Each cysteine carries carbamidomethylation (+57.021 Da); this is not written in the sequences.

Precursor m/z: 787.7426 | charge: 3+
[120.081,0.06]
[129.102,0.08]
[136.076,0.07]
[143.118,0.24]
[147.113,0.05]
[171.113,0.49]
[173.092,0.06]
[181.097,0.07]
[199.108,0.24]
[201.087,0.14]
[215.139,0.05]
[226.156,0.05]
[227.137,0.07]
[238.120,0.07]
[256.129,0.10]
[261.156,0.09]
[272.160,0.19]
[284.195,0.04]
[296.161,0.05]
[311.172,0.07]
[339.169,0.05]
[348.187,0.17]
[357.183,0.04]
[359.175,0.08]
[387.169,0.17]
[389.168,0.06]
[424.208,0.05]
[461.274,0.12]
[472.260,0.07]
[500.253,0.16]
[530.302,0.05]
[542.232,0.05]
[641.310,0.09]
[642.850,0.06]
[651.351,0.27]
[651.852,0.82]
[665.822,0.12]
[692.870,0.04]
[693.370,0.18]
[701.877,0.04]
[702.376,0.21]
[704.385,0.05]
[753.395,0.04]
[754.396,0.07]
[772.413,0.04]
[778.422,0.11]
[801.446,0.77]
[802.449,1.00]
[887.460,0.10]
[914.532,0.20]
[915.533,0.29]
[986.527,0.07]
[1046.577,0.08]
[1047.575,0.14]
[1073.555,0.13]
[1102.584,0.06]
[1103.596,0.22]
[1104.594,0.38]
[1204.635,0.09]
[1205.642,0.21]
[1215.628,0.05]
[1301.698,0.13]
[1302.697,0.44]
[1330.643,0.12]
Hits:
1. EALAGLLVTYPNSQEAENWKK - 60%
Neutral mass: 2360.206 Da
Labelled peaks:
[120.081,0.06] <?>
[129.102,0.08] <y1-H2O>
[136.076,0.07] <imm(Y)>
[143.118,0.24] <?>
[147.113,0.05] <y1>
[171.113,0.49] <?>
[173.092,0.06] <a2>
[181.097,0.07] <?>
[199.108,0.24] <?>
[201.087,0.14] <b2>
[215.139,0.05] <?>
[226.156,0.05] <?>
[227.137,0.07] <?>
[238.120,0.07] <?>
[256.129,0.10] <?>
[261.156,0.09] <?>
[272.160,0.19] <?>
[284.195,0.04] <?>
[296.161,0.05] <b3-H2O>
[311.172,0.07] <?>
[339.169,0.05] <?>
[348.187,0.17] <?>
[357.183,0.04] <?>
[359.175,0.08] <?>
[387.169,0.17] <?>
[389.168,0.06] <?>
[424.208,0.05] <?>
[461.274,0.12] <?>
[472.260,0.07] <?>
[500.253,0.16] <?>
[530.302,0.05] <?>
[542.232,0.05] <?>
[641.310,0.09] <?>
[642.850,0.06] <?>
[651.351,0.27] <?>
[651.852,0.82] <?>
[665.822,0.12] <y11++>
[692.870,0.04] <?>
[693.370,0.18] <?>
[701.877,0.04] <?>
[702.376,0.21] <?>
[704.385,0.05] <?>
[753.395,0.04] <?>
[754.396,0.07] <?>
[772.413,0.04] <?>
[778.422,0.11] <?>
[801.446,0.77] <?>
[802.449,1.00] <?>
[887.460,0.10] <?>
[914.532,0.20] <?>
[915.533,0.29] <?>
[986.527,0.07] <?>
[1046.577,0.08] <?>
[1047.575,0.14] <?>
[1073.555,0.13] <?>
[1102.584,0.06] <?>
[1103.596,0.22] <?>
[1104.594,0.38] <?>
[1204.635,0.09] <?>
[1205.642,0.21] <?>
[1215.628,0.05] <?>
[1301.698,0.13] <?>
[1302.697,0.44] <?>
[1330.643,0.12] <y11>
Probably co-isolated: GLTPTGMLPSGVLSGGK, 2+, precursor 786.43. Ions: b2 171.113, y3 261.156, b3 272.160, y4 348.187, y5 461.274, y9 801.446, y10 914.532

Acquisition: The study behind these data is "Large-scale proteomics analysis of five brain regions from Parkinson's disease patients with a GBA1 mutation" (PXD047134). The sample was taken from Homo sapiens. The sample: material: brain tissue; clinical group: idiopathic Parkinson's disease. The proteins underwent trypsin digestion. Measured on Q Exactive HF (HCD).